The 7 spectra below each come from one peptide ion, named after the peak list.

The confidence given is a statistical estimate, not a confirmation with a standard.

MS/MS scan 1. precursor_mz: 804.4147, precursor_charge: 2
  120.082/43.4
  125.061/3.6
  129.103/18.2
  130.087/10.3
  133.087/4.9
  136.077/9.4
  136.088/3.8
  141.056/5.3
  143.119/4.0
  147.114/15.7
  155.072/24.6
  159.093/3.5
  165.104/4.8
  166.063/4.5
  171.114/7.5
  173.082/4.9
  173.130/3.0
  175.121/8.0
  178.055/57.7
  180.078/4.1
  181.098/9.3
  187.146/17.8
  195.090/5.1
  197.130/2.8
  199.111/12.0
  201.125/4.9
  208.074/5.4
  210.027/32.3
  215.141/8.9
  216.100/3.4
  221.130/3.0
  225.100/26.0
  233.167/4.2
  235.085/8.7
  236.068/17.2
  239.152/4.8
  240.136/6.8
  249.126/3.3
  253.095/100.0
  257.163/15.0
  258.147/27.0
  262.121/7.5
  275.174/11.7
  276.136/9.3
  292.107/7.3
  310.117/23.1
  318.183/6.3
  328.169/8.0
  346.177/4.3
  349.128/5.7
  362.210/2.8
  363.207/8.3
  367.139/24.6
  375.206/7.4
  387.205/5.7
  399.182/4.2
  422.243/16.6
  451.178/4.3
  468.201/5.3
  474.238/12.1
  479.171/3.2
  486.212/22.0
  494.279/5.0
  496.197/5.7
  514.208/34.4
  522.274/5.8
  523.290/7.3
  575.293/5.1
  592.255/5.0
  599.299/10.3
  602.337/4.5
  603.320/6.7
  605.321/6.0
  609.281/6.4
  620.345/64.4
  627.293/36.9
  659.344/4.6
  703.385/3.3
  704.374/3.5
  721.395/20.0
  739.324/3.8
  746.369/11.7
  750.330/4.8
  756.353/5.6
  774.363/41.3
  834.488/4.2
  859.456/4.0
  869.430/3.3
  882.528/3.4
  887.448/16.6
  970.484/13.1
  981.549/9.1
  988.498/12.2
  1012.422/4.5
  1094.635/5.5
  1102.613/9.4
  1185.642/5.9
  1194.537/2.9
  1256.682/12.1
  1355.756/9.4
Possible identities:
* DHGGFLFITPTFQK: 0.99
Peak labels: 253.095: b2 | 620.345: y5 | 120.082: immonium F | 774.363: b7 | 627.293: b6 | 514.208: b5 | 258.147: y2-NH3 | 225.100: a2 | 367.139: b4 | 310.117: b3 | 486.212: a5 | 721.395: y6 | 129.103: y1-H2O | 187.146: int. IT-CO | 887.448: b8 | 422.243: y3 | 147.114: y1 | 257.163: y2-H2O | 970.484: b9-H2O | 988.498: b9 | 474.238: int. PTFQ | 199.111: int. TP | 275.174: y2 | 746.369: a7 | 130.087: y1-NH3 | 599.299: a6 | 1355.756: y12 | 276.136: int. FQ | 181.098: int. TP-H2O | 981.549: y8 | 215.141: int. IT | 235.085: b2-H2O | 328.169: int. PTF-H2O | 171.114: int. TP-CO | 262.121: int. GGF | 375.206: int. GGFL | 292.107: b3-H2O | 523.290: y4 | 603.320: y5-NH3 | 609.281: b6-H2O | 318.183: int. GFL | 496.197: b5-H2O | 349.128: b4-H2O | 756.353: b7-H2O | 1094.635: y9 | 195.090: int. HG | 602.337: y5-H2O | 346.177: int. PTF | 399.182: int. HGGF | 859.456: a8 | 249.126: int. TF | 703.385: y6-H2O | 869.430: b8-H2O | 221.130: int. TF-CO | 197.130: int. IT-H2O | 362.210: int. FIT

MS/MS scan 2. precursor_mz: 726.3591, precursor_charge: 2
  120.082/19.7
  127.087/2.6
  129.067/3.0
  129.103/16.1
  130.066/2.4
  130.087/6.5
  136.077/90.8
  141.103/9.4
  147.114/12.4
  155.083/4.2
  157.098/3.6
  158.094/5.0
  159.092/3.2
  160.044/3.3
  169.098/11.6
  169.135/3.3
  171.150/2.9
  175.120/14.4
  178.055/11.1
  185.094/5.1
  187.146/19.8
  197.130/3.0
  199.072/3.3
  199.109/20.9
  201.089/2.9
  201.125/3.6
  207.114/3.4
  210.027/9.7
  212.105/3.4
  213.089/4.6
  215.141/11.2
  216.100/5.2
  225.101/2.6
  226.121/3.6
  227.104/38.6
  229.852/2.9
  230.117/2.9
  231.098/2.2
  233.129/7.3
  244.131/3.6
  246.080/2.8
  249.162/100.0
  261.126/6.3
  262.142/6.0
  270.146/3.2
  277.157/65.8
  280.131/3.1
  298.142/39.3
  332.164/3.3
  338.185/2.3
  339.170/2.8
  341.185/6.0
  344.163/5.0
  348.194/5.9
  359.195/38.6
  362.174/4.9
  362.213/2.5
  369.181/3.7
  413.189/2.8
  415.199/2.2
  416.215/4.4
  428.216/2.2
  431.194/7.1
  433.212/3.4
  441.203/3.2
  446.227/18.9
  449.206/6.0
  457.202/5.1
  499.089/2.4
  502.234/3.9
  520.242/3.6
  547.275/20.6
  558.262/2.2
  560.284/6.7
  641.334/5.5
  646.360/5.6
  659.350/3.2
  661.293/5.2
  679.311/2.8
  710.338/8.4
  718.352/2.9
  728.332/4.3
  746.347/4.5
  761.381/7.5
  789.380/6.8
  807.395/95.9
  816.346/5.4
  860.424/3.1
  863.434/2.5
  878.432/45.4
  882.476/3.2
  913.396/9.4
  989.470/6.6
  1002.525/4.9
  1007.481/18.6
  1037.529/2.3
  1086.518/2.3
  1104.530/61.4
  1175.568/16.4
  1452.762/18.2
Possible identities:
* IYAPEAPYTSPDK: 0.99
Peak labels: 249.162: a2 | 807.395: y7 | 136.077: immonium Y | 277.157: b2 | 1104.530: y10 | 878.432: y8 | 298.142: int. APE | 227.104: int. PE | 359.195: y3 | 199.109: int. PE-CO | 547.275: y5 | 446.227: y4 | 1007.481: y9 | 1175.568: y11 | 129.103: y1-H2O | 147.114: y1 | 169.098: int. AP | 141.103: int. AP-CO | 710.338: y6 | 233.129: int. PY-CO | 789.380: y7-H2O | 989.470: y9-H2O | 130.087: y1-NH3 | 261.126: int. PY | 262.142: y2 | 449.206: int. PYTS | 341.185: y3-H2O | 348.194: b3 | 185.094: int. SP | 344.163: int. PYT-H2O | 362.174: int. PYT | 213.089: int. PD | 369.181: int. APEA | 244.131: y2-H2O | 157.098: int. SP-CO | 433.212: int. APYT | 332.164: int. YAP | 280.131: int. APE-H2O | 860.424: y8-H2O | 201.089: int. EA | 1086.518: y10-H2O | 558.262: int. PEAPY | 428.216: y4-H2O

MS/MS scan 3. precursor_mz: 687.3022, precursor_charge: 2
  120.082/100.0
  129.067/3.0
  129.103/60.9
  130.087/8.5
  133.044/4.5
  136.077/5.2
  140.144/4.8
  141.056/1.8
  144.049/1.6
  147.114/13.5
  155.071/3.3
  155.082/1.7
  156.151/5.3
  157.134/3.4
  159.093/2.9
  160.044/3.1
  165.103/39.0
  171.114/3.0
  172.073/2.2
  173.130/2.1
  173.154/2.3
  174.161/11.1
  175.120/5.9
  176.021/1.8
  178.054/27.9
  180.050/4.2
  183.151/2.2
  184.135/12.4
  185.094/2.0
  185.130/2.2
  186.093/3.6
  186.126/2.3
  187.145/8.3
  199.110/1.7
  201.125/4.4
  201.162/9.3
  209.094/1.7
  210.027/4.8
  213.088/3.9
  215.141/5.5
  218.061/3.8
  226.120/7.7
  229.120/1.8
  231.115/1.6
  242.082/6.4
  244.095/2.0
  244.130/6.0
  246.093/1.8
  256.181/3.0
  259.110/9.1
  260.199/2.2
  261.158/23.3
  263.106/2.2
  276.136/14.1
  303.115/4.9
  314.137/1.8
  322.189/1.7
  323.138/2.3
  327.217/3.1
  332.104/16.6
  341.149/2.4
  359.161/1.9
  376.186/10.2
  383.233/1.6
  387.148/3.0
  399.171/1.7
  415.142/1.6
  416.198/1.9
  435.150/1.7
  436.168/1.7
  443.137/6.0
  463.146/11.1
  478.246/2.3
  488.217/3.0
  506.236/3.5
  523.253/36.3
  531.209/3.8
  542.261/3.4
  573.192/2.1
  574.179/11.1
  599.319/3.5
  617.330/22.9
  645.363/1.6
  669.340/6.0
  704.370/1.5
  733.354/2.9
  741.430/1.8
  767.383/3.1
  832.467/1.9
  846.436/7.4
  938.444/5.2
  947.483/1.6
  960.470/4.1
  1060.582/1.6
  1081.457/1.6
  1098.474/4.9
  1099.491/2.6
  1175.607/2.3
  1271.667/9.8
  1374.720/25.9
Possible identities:
* FQC[Carbamidomethyl]GNMIFDNK: 0.99
Peak labels: 120.082: immonium F | 129.103: y1-H2O | 523.253: y4 | 261.158: y2 | 332.104: int. C[Carbamidomethyl]GN | 276.136: b2 | 147.114: y1 | 463.146: int. C[Carbamidomethyl]GNM | 376.186: y3 | 259.110: b2-NH3 | 130.087: y1-NH3 | 244.130: y2-NH3 | 938.444: y8 | 303.115: int. GNM | 1098.474: y9 | 133.044: immonium C(cam) | 767.383: y6 | 416.198: int. GNMI | 359.161: y3-NH3 | 436.168: b3 | 1081.457: y9-NH3

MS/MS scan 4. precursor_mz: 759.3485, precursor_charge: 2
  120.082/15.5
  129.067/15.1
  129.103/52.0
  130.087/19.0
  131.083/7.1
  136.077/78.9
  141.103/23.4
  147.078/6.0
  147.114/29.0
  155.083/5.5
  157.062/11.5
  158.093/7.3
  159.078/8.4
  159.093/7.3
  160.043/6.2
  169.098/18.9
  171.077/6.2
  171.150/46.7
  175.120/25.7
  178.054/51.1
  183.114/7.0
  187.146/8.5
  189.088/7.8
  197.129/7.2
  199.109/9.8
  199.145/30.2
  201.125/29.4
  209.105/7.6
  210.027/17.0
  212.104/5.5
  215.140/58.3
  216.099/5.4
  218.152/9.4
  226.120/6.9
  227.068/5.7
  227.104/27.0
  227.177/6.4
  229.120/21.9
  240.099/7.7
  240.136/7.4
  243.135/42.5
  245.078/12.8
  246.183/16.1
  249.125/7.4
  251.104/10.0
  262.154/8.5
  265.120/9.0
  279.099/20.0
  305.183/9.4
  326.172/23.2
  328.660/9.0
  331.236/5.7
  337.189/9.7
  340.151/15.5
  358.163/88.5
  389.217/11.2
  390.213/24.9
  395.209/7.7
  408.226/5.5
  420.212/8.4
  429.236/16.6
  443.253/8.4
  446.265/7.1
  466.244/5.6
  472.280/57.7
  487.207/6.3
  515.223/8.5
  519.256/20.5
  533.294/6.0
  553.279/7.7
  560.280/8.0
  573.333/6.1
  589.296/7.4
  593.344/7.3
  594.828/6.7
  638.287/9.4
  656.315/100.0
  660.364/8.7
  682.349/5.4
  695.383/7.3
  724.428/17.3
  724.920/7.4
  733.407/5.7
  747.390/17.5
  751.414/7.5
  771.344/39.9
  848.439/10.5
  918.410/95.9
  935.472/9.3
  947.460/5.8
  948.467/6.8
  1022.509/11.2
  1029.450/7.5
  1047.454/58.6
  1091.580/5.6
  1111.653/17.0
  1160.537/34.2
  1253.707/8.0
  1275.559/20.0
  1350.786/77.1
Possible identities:
* LEDLEFDHEQSR: 0.99
Peak labels: 656.315: y5 | 918.410: y7 | 358.163: b3 | 1047.454: y8 | 215.140: a2 | 243.135: b2 | 771.344: y6 | 1160.537: y9 | 175.120: y1 | 390.213: y3 | 519.256: y4 | 1275.559: y10 | 120.082: immonium F | 340.151: b3-H2O | 638.287: y10++ | 515.223: y8-H2O++ | 262.154: y2 | 1029.450: y8-H2O | 158.093: y1-NH3 | 487.207: int. EDLE

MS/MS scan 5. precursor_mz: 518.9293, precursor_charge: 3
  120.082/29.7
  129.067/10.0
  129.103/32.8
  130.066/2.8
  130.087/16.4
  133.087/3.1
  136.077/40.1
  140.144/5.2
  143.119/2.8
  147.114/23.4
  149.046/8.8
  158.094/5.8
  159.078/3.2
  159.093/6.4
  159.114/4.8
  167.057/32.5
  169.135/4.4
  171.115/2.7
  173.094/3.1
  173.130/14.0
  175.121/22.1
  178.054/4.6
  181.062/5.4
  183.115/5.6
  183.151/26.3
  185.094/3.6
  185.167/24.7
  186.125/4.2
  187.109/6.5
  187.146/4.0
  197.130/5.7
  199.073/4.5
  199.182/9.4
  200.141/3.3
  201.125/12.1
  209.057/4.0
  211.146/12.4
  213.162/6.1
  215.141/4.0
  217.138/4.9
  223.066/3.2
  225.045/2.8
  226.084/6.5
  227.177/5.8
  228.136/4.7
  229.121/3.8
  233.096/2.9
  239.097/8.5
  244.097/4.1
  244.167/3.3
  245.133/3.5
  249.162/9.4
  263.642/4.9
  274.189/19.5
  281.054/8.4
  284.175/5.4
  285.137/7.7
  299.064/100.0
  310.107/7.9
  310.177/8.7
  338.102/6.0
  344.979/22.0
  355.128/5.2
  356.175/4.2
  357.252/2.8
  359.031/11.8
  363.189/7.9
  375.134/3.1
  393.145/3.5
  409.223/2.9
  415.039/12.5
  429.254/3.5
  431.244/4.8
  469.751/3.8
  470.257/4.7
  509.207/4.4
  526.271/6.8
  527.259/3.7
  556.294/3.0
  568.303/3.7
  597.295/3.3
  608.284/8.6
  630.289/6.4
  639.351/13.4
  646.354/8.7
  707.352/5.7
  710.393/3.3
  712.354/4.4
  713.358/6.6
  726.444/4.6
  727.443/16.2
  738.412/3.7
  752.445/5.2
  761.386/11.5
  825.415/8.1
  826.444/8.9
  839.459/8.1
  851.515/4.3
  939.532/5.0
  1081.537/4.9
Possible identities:
* ENEMLVTVAHFHK: 0.90
Peak labels: 129.103: y1-H2O | 120.082: immonium F | 147.114: y1 | 130.087: y1-NH3 | 839.459: y7 | 226.084: b2-H2O | 284.175: y2 | 355.128: b3-H2O | 431.244: y3 | 244.097: b2 | 568.303: y4 | 738.412: y6

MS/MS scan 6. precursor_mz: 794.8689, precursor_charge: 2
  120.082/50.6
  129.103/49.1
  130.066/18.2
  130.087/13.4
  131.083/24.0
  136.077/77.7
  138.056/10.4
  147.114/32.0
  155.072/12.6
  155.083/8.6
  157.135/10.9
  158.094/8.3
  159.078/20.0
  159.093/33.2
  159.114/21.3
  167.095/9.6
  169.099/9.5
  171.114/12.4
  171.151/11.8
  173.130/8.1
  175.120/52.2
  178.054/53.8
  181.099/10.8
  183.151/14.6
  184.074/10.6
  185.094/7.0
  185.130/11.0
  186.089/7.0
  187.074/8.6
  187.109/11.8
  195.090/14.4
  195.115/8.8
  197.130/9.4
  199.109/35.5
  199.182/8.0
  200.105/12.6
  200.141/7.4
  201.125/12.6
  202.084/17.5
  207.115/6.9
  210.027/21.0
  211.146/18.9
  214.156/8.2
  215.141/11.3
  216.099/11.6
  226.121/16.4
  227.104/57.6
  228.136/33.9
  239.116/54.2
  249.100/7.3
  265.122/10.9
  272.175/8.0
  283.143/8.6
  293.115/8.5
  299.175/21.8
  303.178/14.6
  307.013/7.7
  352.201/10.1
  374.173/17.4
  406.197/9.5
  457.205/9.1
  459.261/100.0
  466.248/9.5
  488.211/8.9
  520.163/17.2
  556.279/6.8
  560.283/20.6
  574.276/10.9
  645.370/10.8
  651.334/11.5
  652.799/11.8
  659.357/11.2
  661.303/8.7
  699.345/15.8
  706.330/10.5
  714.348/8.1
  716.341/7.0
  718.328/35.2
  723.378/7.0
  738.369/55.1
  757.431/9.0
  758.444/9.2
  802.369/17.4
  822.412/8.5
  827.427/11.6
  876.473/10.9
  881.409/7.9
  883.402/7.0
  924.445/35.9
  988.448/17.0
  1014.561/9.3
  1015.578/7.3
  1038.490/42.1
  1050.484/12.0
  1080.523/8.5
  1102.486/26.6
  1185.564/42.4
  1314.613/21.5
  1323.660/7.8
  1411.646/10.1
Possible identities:
* IPEFNWSQM[Oxidation]HQR: 0.90
Peak labels: 738.369: y6-CH4SO | 175.120: y1 | 120.082: immonium F | 1185.564: y9-CH4SO | 1038.490: y8-CH4SO | 924.445: y7-CH4SO | 159.093: immonium W | 1102.486: y8 | 1314.613: y10-CH4SO | 211.146: b2 | 802.369: y6 | 988.448: y7 | 183.151: a2 | 303.178: y2 | 651.334: y5-CH4SO | 158.094: y1-NH3

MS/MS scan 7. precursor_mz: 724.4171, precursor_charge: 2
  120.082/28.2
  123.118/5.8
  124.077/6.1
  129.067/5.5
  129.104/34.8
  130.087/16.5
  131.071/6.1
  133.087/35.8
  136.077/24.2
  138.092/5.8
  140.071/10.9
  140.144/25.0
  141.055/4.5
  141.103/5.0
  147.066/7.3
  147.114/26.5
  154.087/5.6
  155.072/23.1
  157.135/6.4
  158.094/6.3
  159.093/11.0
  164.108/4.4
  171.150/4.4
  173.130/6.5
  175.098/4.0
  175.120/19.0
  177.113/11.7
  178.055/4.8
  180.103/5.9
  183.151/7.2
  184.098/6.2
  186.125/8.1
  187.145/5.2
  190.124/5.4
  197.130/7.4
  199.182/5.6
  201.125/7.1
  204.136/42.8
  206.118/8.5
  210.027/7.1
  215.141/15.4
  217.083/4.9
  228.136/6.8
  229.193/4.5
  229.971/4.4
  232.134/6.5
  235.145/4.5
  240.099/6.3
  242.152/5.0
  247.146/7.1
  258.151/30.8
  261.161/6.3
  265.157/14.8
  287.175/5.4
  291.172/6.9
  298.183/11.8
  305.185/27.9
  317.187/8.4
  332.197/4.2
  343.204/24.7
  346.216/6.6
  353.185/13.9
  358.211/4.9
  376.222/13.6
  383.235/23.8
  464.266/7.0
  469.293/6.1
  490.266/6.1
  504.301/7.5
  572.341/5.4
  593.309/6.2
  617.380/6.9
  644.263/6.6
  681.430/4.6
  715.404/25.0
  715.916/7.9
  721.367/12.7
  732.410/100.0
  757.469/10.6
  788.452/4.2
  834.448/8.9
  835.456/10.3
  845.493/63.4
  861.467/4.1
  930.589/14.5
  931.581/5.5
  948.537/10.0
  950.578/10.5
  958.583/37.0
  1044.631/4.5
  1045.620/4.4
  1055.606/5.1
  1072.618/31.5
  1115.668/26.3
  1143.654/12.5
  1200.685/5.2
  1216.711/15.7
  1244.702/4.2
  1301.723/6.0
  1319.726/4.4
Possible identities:
* RSFLLDLLNATGK: 0.99
Peak labels: 732.410: b6 | 845.493: b7 | 204.136: y2 | 958.583: b8 | 129.104: y1-H2O | 1072.618: b9 | 120.082: immonium F | 305.185: y3 | 147.114: y1 | 1115.668: a10 | 130.087: y1-NH3 | 1216.711: a11 | 930.589: a8 | 376.222: y4 | 1143.654: b10 | 186.125: y2-H2O | 715.916: precursor-NH3++ | 504.301: b4 | 464.266: y9-NH3++ | 617.380: b5 | 490.266: y5 | 1301.723: b12 | 572.341: b10++ | 287.175: y3-H2O | 1055.606: b9-NH3 | 358.211: y4-H2O | 1044.631: a9 | 1244.702: b11

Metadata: The sample was sourced from Homo sapiens. Cells labelled with 200 µM biotin for 1 h, lysed in 8 M urea; streptavidin affinity purification or bulk lysate; trypsin/LysC digestion, HLB desalting; Evosep LC (30 samples/day), Q Exactive Plus, label-free DDA. Protein digestion was performed with trypsin. Multiply charged fragments may be listed at their singly charged m/z, since the data were charge-deconvoluted.